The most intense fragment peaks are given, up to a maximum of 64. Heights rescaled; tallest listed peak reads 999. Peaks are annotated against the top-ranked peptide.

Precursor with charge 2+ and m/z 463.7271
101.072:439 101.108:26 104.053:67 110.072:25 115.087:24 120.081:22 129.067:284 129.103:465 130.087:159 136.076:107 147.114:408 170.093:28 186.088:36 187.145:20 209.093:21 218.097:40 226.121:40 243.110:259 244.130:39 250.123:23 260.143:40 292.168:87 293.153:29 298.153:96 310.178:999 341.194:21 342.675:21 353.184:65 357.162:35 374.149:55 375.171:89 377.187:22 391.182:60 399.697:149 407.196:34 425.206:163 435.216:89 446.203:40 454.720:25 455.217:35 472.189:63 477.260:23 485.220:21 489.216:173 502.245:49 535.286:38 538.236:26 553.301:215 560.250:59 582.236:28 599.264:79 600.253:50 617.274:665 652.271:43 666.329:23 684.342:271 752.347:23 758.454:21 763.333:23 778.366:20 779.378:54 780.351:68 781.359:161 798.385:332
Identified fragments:
y2 310.178
b6 617.274
y1-H2O 129.103
a2 101.072
y1 147.114
y6 798.385
b2 129.067
y5 684.342
b3 243.110
y4 553.301
int NMKD 489.216
y3 425.206
y6-NH3 781.359
y1-NH3 130.087
y6^2 399.697
Imm-Y 136.076
int MKD 375.171
y7^2 435.216
y2-H2O 292.168
b6-H2O 599.264
Imm-M 104.053
y6-NH3^2 391.182
b4 374.149
b6-NH3 600.253
b5 502.245
int MK 260.143
int KD 244.130
y4-H2O 535.286
int AN 186.088
parent-NH3^2 455.217
y3-H2O 407.196
y2-NH3 293.153
Imm-K 101.108
int MKDY 538.236
parent-H2O^2 454.720
y5-H2O 666.329
y5^2 342.675
b5-NH3 485.220
Peptide call: GANMKDYK
Est. probability: 99%
Also possible: none close
Modified residues: none | Chemical formula: C39H63N11O13S | Calculated monoisotopic mass: 925.4328 Da | Precursor error: +7.4 ppm | Share of listed intensity explained: 87% | Bonds covered: 7 of 7 | Source protein: UDP-glucose 6-dehydrogenase (C3Y92_12650, A0A4P6I2H5) | Neutral mass: 925.440 Da | Cleavage: one end was not made by the enzyme

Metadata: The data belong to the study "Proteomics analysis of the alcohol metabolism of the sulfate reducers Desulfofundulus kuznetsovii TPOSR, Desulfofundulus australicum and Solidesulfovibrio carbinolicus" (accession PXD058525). Conditions of this sample: material: cells; genotype: wild type; treatment: electron donor: ethanol; dose: 20 mM; medium: sulfate basal medium with cobalt and vitamin B12; time: mid-exponential phase. Protein cleavage by trypsin. Fragment spectra were generated by HCD and measured on Orbitrap Exploris 480.